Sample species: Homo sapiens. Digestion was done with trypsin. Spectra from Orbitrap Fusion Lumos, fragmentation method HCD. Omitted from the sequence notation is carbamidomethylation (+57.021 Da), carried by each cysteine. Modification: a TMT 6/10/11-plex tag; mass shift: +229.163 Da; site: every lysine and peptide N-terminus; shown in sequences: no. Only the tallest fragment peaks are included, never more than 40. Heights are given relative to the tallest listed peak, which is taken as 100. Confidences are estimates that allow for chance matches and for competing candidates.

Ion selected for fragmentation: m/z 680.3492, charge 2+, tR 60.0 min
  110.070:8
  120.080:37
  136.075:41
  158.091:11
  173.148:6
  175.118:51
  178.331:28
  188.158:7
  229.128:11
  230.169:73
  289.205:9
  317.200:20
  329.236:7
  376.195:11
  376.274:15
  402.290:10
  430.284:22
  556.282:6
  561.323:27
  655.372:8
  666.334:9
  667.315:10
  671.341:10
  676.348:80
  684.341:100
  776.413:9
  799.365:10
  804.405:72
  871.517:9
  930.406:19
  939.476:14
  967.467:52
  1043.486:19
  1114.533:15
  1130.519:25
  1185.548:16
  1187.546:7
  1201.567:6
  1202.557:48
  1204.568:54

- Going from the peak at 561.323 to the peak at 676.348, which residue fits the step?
  The distance between the peaks is 115.025, which fits the residue mass of aspartate (D), 115.027.

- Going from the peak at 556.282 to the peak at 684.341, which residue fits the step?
  Difference 128.059, in line with glutamine (Q) (residue mass 128.059).

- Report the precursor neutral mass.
  A neutral mass of 1358.684 Da follows from (m/z − 1.00728) × 2.

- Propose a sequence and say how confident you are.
  SLMDQYFAR
ID confidence: very strong, 99%
Next best: n/a

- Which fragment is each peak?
  120.080: Imm-F, 136.075: Imm-Y, 158.091: y1-NH3, 175.118: y1, 229.128: y2-NH3, 230.169: whole tag, 289.205: a1, 317.200: b1, 376.195: y3-NH3, 402.290: a2, 430.284: b2, 556.282: y4, 561.323: b3, 667.315: y5-NH3, 671.341: p-H2O^2, 676.348: b4, 684.341: y5, 776.413: a5, 799.365: y6, 804.405: b5, 930.406: y7, 939.476: a6, 967.467: b6, 1043.486: y8, 1114.533: b7